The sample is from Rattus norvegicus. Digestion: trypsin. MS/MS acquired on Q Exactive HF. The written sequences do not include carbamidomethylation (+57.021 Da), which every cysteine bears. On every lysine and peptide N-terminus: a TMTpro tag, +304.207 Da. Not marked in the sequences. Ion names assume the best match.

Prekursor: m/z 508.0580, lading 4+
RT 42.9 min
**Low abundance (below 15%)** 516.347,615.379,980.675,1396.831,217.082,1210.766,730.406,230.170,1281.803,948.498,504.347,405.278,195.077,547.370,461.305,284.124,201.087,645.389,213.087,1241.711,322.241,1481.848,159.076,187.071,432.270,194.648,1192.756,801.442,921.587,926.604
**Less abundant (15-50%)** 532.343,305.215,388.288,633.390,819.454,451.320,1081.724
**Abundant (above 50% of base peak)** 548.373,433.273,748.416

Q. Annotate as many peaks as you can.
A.
* 451.32 = y(1)
* 548.37 = y(2)
* 980.68 = y(3)
* 1081.72 = y(4)
* 1210.77 = y(5)
* 1281.80 = y(6)
* 1396.83 = y(7)
* 433.27 = b(1)
* 532.34 = b(2)
* 633.39 = b(3)
* 748.42 = b(4)
* 819.45 = b(5)
* 948.50 = b(6)
* 1481.85 = b(8)
* 1192.76 = y(5)-H2O
* 615.38 = b(3)-H2O
* 730.41 = b(4)-H2O
* 801.44 = b(5)-H2O
* 405.28 = a(1)
* 504.35 = a(2)
* 159.08 = internal DA-CO
* 187.07 = internal DA
* 201.09 = internal AE
* 217.08 = internal TD
* 305.22 = intact tag

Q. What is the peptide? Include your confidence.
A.
- QVTDAETKPK (99%)

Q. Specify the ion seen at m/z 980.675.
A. The peak at m/z 980.675 is the ion y(3), which here means the last 3 residues (KPK), charge 1+.

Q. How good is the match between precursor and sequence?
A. The error is -0.4 ppm, given a calculated m/z of 508.0582.